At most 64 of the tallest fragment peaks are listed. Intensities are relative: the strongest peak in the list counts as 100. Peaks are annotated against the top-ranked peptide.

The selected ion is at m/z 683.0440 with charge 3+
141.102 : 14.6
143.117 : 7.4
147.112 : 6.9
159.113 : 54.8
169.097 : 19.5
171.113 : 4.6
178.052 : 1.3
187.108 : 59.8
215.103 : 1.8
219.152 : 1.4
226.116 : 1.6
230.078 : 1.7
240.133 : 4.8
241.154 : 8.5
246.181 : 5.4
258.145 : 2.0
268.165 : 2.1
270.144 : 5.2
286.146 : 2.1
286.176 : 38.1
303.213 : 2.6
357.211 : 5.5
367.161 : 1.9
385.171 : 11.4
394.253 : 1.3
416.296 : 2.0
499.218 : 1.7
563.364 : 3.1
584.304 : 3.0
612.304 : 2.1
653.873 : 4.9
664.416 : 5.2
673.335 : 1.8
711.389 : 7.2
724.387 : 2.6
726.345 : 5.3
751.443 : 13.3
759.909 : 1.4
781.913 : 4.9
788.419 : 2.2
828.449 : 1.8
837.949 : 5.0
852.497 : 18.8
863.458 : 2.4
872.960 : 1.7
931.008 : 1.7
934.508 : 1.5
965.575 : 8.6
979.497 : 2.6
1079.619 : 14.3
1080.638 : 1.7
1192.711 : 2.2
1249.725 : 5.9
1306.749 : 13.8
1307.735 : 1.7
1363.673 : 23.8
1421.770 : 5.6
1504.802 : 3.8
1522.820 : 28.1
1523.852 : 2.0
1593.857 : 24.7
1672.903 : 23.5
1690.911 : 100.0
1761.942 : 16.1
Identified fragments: 143.117: VA-CO internal, 147.112: y1, 159.113: a2, 169.097: b2-H2O, 171.113: VA internal, 187.108: b2, 230.078: DGG internal, 240.133: APA internal, 268.165: b3-H2O, 270.144: PAT internal, 286.176: b3, 303.213: y2, 357.211: b4, 385.171: PATD internal, 416.296: y3, 563.364: y4, 653.873: y12^2, 664.416: y5, 711.389: y13^2, 751.443: y6, 788.419: y15-H2O^2, 852.497: y7, 872.960: y17-NH3^2, 931.008: y18^2, 965.575: y8, 1079.619: y9, 1192.711: y10, 1249.725: y11, 1306.749: y12, 1421.770: y13, 1504.802: y14-H2O, 1522.820: y14, 1593.857: y15, 1672.903: y16-H2O, 1690.911: y16, 1761.942: y17
Likeliest peptide: SVVAPATDGGLNLTSTFLRK (0.99)
Monoisotopic mass: 2046.1110 Da
Precursor error: -0.4 ppm
Share of listed intensity explained: 83%
Protein: Prostaglandin-H2 D-isomerase (PTGDS, P41222)
Protein positions: 67-86
Taxon: Homo sapiens
Precursor neutral mass: 2046.110 Da

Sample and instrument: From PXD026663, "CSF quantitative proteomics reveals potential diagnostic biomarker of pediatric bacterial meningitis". Sampled organism(s): Homo sapiens. Sample conditions: material: cerebrospinal fluid. Proteins were cut into peptides with trypsin. Instrument of acquisition: Q Exactive. Fragments with a clear isotope pattern were recalculated as singly charged ions.